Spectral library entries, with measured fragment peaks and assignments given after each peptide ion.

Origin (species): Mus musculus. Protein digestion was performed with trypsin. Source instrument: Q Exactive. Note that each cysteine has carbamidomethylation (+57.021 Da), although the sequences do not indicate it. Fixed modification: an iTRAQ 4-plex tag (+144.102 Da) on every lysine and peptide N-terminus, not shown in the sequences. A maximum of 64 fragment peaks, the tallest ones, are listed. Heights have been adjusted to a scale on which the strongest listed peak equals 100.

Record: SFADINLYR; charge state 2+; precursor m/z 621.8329
102.055 : 4
104.053 : 4
110.071 : 12
120.081 : 12 [immonium F]
136.076 : 57 [immonium Y]
145.108 : 34 [cleaved tag]
145.114 : 4
158.093 : 7 [y1-NH3]
163.118 : 11
175.119 : 44 [y1]
204.146 : 8 [a1]
228.134 : 6 [internal IN]
228.182 : 4
232.140 : 17 [b1]
259.152 : 5
276.150 : 8
291.215 : 37
308.172 : 7
321.155 : 11 [y2-NH3]
338.182 : 5 [y2]
343.160 : 4 [internal DIN]
362.252 : 13
379.210 : 7 [b2]
389.234 : 15
402.247 : 14
420.258 : 18
421.172 : 5
434.239 : 4 [y3-NH3]
438.283 : 9
450.247 : 10 [b3]
474.323 : 6
475.335 : 6
485.248 : 10
502.319 : 18
527.291 : 6
535.285 : 12
548.285 : 6 [y4-NH3]
551.367 : 5
552.368 : 6
555.799 : 5
565.272 : 34 [b4]
577.312 : 4
589.350 : 16
591.841 : 5
599.385 : 4
605.333 : 4
631.361 : 30
655.290 : 4
678.397 : 54 [y5]
698.348 : 6
712.308 : 5
749.360 : 10
792.401 : 17 [b6]
793.421 : 19 [y6]
805.422 : 6
820.399 : 6
859.003 : 6
864.458 : 18 [y7]
905.487 : 4 [b7]
936.464 : 10
1011.526 : 30 [y8]
1080.553 : 4
1081.533 : 5
1098.558 : 100
Probability correct: 0.99

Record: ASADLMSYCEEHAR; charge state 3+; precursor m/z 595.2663
104.053 : 13 [immonium M]
110.071 : 6 [immonium H]
120.081 : 2
133.043 : 6 [immonium C(cam)]
136.076 : 33 [immonium Y]
145.109 : 5 [cleaved tag]
158.092 : 2 [y1-NH3]
175.119 : 15 [y1]
181.097 : 3
188.151 : 2 [a1]
192.111 : 2 [y3 2+]
201.069 : 2
209.103 : 2 [internal HA]
216.146 : 4 [b1]
223.108 : 8
246.156 : 8 [y2]
249.098 : 2 [internal EH-H2O]
267.108 : 2 [internal EH]
290.081 : 2 [internal CE]
291.215 : 4
303.178 : 3 [b2]
312.147 : 2 [y5-H2O 2+]
322.187 : 2
346.220 : 2 [a3]
366.188 : 4 [y3-NH3]
374.216 : 9 [b3]
378.140 : 2 [internal EEH-H2O]
383.215 : 15 [y3]
391.243 : 3
392.655 : 3 [y6-NH3 2+]
396.151 : 2 [internal EEH]
401.169 : 6 [y6 2+]
401.698 : 2
419.123 : 2 [internal CEE]
482.701 : 2 [y7 2+]
487.239 : 5
489.242 : 100 [b4]
512.258 : 14 [y4]
556.182 : 2 [internal CEEH]
574.332 : 6 [a5]
600.324 : 2
602.327 : 50 [b5]
623.289 : 3 [y5-H2O]
624.273 : 2 [y5-NH3]
627.220 : 2
641.300 : 20 [y5]
733.368 : 11 [b6]
784.306 : 5 [y6-NH3]
801.330 : 36 [y6]
802.390 : 10 [b7-H2O]
806.280 : 2
820.400 : 6 [b7]
884.393 : 2
916.398 : 2
947.368 : 2 [y7-NH3]
960.419 : 2
964.394 : 16 [y7]
1033.417 : 2 [y8-H2O]
1034.402 : 3 [y8-NH3]
1044.429 : 8
1045.556 : 2
1047.455 : 3
1051.426 : 26 [y8]
1182.468 : 3 [y9]
Probability correct: 0.99

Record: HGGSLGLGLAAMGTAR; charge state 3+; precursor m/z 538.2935
104.053 : 20 [immonium M]
110.071 : 88 [immonium H]
120.081 : 41
136.076 : 69
143.118 : 19 [internal LG-CO]
145.108 : 37 [cleaved tag]
158.092 : 18 [y1-NH3]
163.118 : 27
171.113 : 11 [internal LG]
175.119 : 69 [y1]
223.108 : 11
242.149 : 12 [internal GLA]
243.151 : 13
246.156 : 11 [y2]
260.137 : 12
288.204 : 11
291.215 : 100
299.178 : 17
327.178 : 20 [b6 2+]
327.689 : 32
348.237 : 24
388.268 : 12
404.225 : 50 [y4]
404.299 : 37
412.231 : 28 [b8 2+]
412.268 : 33
415.243 : 42
418.204 : 16
444.755 : 15
465.233 : 19 [b4-H2O]
473.272 : 17
474.731 : 16
483.243 : 16 [b4]
485.295 : 13
488.248 : 35
496.300 : 23
517.384 : 18
528.328 : 33
535.266 : 57 [y5]
562.279 : 12
565.275 : 23
590.268 : 13
595.368 : 21
606.303 : 82 [y6]
609.264 : 12
636.310 : 17
653.349 : 89 [b6]
661.347 : 17
664.452 : 17
677.341 : 87 [y7]
705.331 : 19
723.346 : 11
724.412 : 16
725.412 : 17
745.379 : 37
766.434 : 18 [b7]
784.469 : 13
790.424 : 12 [y8]
816.416 : 21
823.455 : 89 [b8]
841.491 : 19
847.446 : 29 [y9]
873.439 : 48
931.524 : 32
Probability correct: 0.99